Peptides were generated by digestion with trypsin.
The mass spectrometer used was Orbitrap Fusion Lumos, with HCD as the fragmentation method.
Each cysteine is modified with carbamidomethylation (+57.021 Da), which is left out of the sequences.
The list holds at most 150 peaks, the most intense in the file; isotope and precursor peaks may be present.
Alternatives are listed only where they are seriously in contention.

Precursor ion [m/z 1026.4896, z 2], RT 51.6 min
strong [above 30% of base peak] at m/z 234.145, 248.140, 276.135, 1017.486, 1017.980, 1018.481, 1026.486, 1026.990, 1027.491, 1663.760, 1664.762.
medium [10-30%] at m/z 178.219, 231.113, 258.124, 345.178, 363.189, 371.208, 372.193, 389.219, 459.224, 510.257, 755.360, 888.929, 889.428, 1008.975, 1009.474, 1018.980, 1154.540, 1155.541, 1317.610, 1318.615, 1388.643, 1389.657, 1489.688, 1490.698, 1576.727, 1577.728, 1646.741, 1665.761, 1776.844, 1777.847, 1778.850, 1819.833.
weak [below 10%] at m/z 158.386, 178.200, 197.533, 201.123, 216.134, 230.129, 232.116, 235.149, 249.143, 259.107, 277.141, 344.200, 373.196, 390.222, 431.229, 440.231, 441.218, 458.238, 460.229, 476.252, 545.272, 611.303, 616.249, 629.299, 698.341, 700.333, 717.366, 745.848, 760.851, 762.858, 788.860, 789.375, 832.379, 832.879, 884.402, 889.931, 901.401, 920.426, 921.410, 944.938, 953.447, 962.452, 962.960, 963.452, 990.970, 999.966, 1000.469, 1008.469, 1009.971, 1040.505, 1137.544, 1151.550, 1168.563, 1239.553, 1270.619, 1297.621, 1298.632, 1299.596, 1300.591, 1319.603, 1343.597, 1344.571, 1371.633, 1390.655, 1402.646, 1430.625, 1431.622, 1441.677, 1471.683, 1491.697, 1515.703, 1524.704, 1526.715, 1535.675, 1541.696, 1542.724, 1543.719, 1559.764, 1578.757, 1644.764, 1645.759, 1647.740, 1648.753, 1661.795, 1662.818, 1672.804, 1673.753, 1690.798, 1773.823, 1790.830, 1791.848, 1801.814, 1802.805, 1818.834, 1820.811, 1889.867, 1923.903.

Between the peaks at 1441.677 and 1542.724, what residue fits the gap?
The gap is 101.047, which matches threonine (T), residue mass 101.048.

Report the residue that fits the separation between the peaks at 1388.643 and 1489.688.
Subtraction gives 101.045, which matches the residue mass of threonine (T) (101.048).

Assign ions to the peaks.
234.15: y2 +SK | 363.19: y3 +E | 510.26: y4 +F | 611.30: y5 +T | 698.34: y6 +S | 755.36: y7 +G | 884.40: y8 +E | 1040.51: y9 +R | 1154.54: y10 +N | 1317.61: y11 +Y | 1388.64: y12 +A | 1489.69: y13 +T | 1576.73: y14 +S | 788.86: y14^2 | 1663.76: y15 +S | 832.38: y15^2 | 1776.84: y16 +I | 888.93: y16^2 | 1923.90: y17 +F | 962.45: y17^2 | 276.14: b2 +QF | 389.22: b3 +I | 476.25: b4 +S | 1297.62: b11 | 1441.68: b13 +GS | 1542.72: b14 +T | 1818.83: b16 +FE | 953.45: b17^2 +S | 216.13: y2-H2O | 345.18: y3-H2O | 1299.60: y11-H2O | 1300.59: y11-NH3 | 1371.63: y12-NH3 | 1471.68: y13-H2O | 1645.76: y15-H2O | 1646.74: y15-NH3 | 258.12: b2-H2O | 259.11: b2-NH3 | 371.21: b3-H2O | 372.19: b3-NH3 | 458.24: b4-H2O | 459.22: b4-NH3 | 545.27: b5-H2O | 717.37: b7-H2O | 1151.55: b10-NH3 | 1524.70: b14-H2O | 762.86: b14-H2O^2 | 1801.81: b16-NH3 | 901.40: b16-NH3^2 | 248.14: a2 | 1790.83: a16 | 1017.49: precursor-H2O^2 | 1017.98: precursor-NH3^2 | 1026.49: precursor^2 | 201.12: int. IS | 235.15: y2 iso1 | 249.14: a2 iso1 | 277.14: b2 iso1 | 373.20: b3-NH3 iso1 | 390.22: b3 iso1 | 460.23: b4-NH3 iso1 | 832.88: y15^2 iso1 | 889.43: y16^2 iso1 | 889.93: y16^2 iso2 | 962.96: y17^2 iso1 | 1018.48: precursor-NH3^2 iso1 | 1018.98: precursor-NH3^2 iso2 | 1026.99: precursor^2 iso1 | 1027.49: precursor^2 iso2 | 1155.54: y10 iso1 | 1298.63: b11 iso1 | 1318.62: y11 iso1 | 1389.66: y12 iso1 | 1390.66: y12 iso2 | 1490.70: y13 iso1 | 1491.70: y13 iso2 | 1543.72: b14 iso1 | 1577.73: y14 iso1 | 1647.74: y15-NH3 iso1 | 1648.75: y15-NH3 iso2 | 1664.76: y15 iso1 | 1665.76: y15 iso2 | 1777.85: y16 iso1 | 1778.85: y16 iso2 | 1791.85: a16 iso1 | 1802.81: b16-NH3 iso1 | 1819.83: b16 iso1

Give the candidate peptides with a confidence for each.
QFISSTAYNREGSTFESK [99%]

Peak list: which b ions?
b2, b3, b4, b11, b13, b14, b16 and b17.